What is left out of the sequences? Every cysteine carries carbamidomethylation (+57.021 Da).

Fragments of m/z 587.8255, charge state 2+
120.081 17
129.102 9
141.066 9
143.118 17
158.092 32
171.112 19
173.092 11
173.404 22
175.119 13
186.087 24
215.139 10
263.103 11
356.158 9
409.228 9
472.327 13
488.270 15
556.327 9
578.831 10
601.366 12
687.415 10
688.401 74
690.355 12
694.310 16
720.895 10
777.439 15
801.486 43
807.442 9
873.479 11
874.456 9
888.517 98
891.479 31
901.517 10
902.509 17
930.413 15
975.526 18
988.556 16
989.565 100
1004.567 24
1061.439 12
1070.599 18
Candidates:
- NATSLSQ[+0.9840]LALR (0.99)
Chemical formula: C49H87N15O18
Calculated mass: 1173.6354 Da
Matched intensity: 51%
Cleavages seen: 7 of 10
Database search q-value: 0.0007
Protein's organism: Ferrimicrobium acidiphilum
Neutral mass: 1173.636 Da
Interpreted peaks:
* 175.119 = y1
* 472.327 = y4
* 601.366 = y5
* 688.401 = y6
* 801.486 = y7
* 888.517 = y8
* 989.565 = y9
* 186.087 = b2
* 356.158 = b4-H2O
* 158.092 = a2
* 173.092 = internal-AT

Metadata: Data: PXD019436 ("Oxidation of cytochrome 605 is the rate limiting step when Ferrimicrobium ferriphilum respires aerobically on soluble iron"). The sample material stems from Ferrimicrobium acidiphilum DSM 19497. The study asks which respiratory proteins let the acidophilic actinobacterium Ferrimicrobium acidiphilum oxidise extracellular ferrous iron, combining in situ absorbance kinetics on intact cells with genomic and proteomic analysis. For the proteome, a single cell pellet was digested and fractionated offline into 12 fractions, each analysed by LC-MS/MS. Recorded for this sample: strain: DSM 19497; material: cells. Proteins were proteolysed with trypsin. Which instrument and fragmentation? Orbitrap Fusion and HCD.